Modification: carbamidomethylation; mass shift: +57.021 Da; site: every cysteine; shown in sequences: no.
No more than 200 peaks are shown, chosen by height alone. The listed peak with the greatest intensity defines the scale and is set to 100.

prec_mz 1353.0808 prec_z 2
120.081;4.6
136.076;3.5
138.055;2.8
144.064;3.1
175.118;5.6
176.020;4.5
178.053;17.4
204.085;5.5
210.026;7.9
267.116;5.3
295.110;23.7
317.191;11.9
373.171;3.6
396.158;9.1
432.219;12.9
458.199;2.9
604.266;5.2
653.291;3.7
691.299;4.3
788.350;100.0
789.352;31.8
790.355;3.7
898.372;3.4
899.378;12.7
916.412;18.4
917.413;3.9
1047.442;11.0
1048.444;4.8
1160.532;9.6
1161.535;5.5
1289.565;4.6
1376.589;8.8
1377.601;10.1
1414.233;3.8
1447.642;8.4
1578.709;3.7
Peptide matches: {"M(ox)FTSGIDLMDMASELMQPSGDDAAR": "firm, 99%"}
Mods: oxidation on M1
Theoretical neutral mass: 2704.1489 Da
Precursor mass error: -0.7 ppm
Protein: Delta(3,5)-Delta(2,4)-dienoyl-CoA isomerase, mitochondrial (Ech1, O35459)
Precursor neutral mass: 2704.147 Da
Residues whose order the peaks leave open: M1-F2, S4-I6, D7-M11, A12-S13, G20-D21
Fragment ions:
788.350 → y8
789.352 → y8 iso1
295.110 → b2
916.412 → y9
432.219 → y4
899.378 → y9-NH3
317.191 → y3
1047.442 → y10
1160.532 → y11
396.158 → b3
1447.642 → y14
175.118 → y1
1161.535 → y11 iso1
267.116 → a2
604.266 → y6
1048.444 → y10 iso1
1289.565 → y12
120.081 → immonium F
691.299 → y7
917.413 → y9 iso1
790.355 → y8 iso2
653.291 → b6
373.171 → internal SGID

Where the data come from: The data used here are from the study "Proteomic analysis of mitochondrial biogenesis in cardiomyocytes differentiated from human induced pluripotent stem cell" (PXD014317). The study covers Homo sapiens and Mus musculus. Recorded for this sample: material: heart; time: adult (90 days); extract: mitochondria-enriched protein extract. Digestion: trypsin. These spectra were measured on Q Exactive.